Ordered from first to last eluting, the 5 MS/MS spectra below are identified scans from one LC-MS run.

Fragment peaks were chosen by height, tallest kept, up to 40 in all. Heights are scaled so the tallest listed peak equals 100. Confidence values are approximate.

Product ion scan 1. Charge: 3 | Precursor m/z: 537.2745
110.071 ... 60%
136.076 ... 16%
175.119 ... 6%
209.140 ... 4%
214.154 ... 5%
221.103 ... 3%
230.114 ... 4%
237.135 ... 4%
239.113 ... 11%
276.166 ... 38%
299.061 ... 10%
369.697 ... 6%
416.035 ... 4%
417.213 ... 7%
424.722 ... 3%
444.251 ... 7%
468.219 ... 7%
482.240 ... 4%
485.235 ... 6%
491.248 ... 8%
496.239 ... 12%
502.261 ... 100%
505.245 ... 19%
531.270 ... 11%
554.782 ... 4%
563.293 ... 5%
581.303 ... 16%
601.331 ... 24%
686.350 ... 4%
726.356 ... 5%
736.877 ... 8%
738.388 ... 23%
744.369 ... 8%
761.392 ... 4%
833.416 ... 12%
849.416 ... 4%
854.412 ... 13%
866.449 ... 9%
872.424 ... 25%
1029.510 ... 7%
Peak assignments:
110.071 → H immonium
136.076 → Y immonium
175.119 → y1
209.140 → internal-HV-CO
221.103 → b2-H2O
230.114 → internal-TQ
237.135 → internal-HV
239.113 → b2
276.166 → y2
369.697 → y6^2+
424.722 → y7-H2O^2+
468.219 → b4
485.235 → y4-NH3
496.239 → b8-H2O^2+
502.261 → y4
505.245 → b8^2+
531.270 → p-H2O^3+
554.782 → b9^2+
563.293 → b5-H2O
581.303 → b5
601.331 → y5
686.350 → y11^2+
726.356 → b6-H2O
736.877 → y12^2+
738.388 → y6
744.369 → b6
849.416 → y7-NH3
854.412 → b7-H2O
866.449 → y7
872.424 → b7
1029.510 → y8
Candidate: HTTQLYQHVPETR
How sure: firm
Monoisotopic mass: 1608.8009 Da
Backbone bonds with an ion: 10 of 12
Taxon: Homo sapiens
Order not fixed by the main ion series: T3-Q4, P10-E11

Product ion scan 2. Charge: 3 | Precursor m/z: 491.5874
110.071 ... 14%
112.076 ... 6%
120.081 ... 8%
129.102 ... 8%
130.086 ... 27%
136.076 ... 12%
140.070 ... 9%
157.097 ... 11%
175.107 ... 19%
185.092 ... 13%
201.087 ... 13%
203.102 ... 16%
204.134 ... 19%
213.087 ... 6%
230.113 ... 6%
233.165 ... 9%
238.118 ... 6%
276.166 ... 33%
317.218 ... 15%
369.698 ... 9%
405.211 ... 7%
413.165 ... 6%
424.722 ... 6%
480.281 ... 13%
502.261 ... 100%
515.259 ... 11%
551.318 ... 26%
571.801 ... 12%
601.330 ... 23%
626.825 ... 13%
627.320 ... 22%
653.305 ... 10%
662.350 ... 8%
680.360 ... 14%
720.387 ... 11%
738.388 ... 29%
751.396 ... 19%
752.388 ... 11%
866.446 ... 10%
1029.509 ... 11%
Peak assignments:
110.071 → H immonium
136.076 → Y immonium
175.107 → a2
185.092 → b2-H2O
203.102 → b2
230.113 → internal-TQ
276.166 → y2
369.698 → y6^2+
405.211 → y3
424.722 → y7-H2O^2+
502.261 → y4
515.259 → y8^2+
571.801 → y9^2+
601.330 → y5
626.825 → y10-H2O^2+
627.320 → y10-NH3^2+
738.388 → y6
866.446 → y7
1029.509 → y8
Candidate: TTQLYQHVPETR
How sure: firm
Monoisotopic mass: 1471.7419 Da
Backbone bonds with an ion: 9 of 11
Taxon: Homo sapiens
Order not fixed by the main ion series: T11-R12

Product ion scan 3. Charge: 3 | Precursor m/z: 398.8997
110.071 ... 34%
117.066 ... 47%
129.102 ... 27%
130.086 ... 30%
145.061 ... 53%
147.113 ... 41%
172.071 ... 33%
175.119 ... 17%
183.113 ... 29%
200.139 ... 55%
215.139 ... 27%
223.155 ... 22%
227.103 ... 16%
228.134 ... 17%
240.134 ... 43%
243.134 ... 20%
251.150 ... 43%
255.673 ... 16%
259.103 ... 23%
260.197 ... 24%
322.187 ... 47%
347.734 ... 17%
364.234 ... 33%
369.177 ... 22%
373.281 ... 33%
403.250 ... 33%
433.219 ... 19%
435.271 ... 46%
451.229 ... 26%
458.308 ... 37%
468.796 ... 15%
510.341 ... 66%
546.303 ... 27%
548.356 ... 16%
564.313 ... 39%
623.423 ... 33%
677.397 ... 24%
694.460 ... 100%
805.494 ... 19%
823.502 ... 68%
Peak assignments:
110.071 → H immonium
117.066 → a2
129.102 → y1-H2O
130.086 → y1-NH3
145.061 → b2
147.113 → y1
172.071 → internal-GN
200.139 → internal-NL-CO
215.139 → internal-LE-CO
223.155 → internal-IH-CO
228.134 → internal-NL
243.134 → internal-LE
251.150 → internal-IH
255.673 → y4^2+
259.103 → b3
260.197 → y2
322.187 → internal-AIH
347.734 → y6^2+
364.234 → internal-IHI
373.281 → y3
403.250 → y7-H2O^2+
435.271 → internal-AIHI
451.229 → internal-EAIH
468.796 → y8^2+
510.341 → y4
623.423 → y5
694.460 → y6
805.494 → y7-H2O
823.502 → y7
Candidate: SGNLEAIHIIK
How sure: firm
Monoisotopic mass: 1193.6768 Da
Backbone bonds with an ion: 9 of 10
Taxon: Homo sapiens
Order not fixed by the main ion series: S1-G2

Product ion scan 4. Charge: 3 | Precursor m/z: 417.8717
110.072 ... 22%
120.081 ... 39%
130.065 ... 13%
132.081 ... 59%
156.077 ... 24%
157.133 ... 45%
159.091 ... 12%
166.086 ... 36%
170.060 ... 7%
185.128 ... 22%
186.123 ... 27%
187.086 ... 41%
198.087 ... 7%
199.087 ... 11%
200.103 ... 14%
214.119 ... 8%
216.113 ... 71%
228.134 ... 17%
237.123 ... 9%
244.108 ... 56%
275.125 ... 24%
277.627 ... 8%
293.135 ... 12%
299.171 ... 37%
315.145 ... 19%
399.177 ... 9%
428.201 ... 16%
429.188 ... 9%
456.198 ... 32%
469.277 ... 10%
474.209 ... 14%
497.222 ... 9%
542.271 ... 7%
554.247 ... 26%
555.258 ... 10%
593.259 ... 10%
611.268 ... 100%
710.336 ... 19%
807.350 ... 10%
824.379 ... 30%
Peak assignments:
110.072 → H immonium
120.081 → F immonium
156.077 → y1
157.133 → internal-AI-CO
159.091 → W immonium
185.128 → internal-AI
186.123 → internal-NV-CO
214.119 → internal-NV
216.113 → a2
228.134 → internal-IN
244.108 → b2
275.125 → y2-H2O
277.627 → y5^2+
293.135 → y2
299.171 → internal-AIN
315.145 → b3
399.177 → internal-GGFH
497.222 → y4
542.271 → b5
554.247 → y5
611.268 → y6
710.336 → y7
807.350 → y8-NH3
824.379 → y8
Candidate: GWAINVGGGFHH
How sure: firm
Monoisotopic mass: 1250.5945 Da
Backbone bonds with an ion: 9 of 11
Taxon: Homo sapiens
Order not fixed by the main ion series: G1-W2, G9-F10

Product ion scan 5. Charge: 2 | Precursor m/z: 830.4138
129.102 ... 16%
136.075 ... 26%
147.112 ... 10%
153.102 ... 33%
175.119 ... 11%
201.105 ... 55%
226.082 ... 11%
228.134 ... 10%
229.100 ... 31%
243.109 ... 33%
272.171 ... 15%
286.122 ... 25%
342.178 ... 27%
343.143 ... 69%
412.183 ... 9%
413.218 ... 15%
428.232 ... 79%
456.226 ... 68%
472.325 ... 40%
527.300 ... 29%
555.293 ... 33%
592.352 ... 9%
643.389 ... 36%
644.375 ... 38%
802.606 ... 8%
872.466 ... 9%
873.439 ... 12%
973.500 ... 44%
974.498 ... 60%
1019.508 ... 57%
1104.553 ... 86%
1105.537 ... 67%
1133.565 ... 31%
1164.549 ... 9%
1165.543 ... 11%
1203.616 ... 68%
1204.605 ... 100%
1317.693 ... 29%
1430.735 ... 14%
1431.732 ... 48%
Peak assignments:
175.119 → y1
201.105 → a2
228.134 → internal-GGI
229.100 → b2
286.122 → b3
343.143 → b4
428.232 → a5
456.226 → b5
472.325 → y4
527.300 → a6
555.293 → b6
644.375 → y6
873.439 → y8
974.498 → y9
1105.537 → y10
1204.605 → y11
1317.693 → y12
1431.732 → y14
Candidate: PMGGIVMTNDGN(+0.98)AILR
How sure: good
Runners-up: PMGGIVMTN(+0.98)DGNAILR, speculative
Too few site-determining ions to place the modification firmly.
Monoisotopic mass: 1658.8120 Da
Backbone bonds with an ion: 10 of 15
Taxon: Homo sapiens
Order not fixed by the main ion series: P1-M2, N9-D10, G11-N12, A13-L15

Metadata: Sample origin: Homo sapiens. The technique used to fragment the peptides was HCD.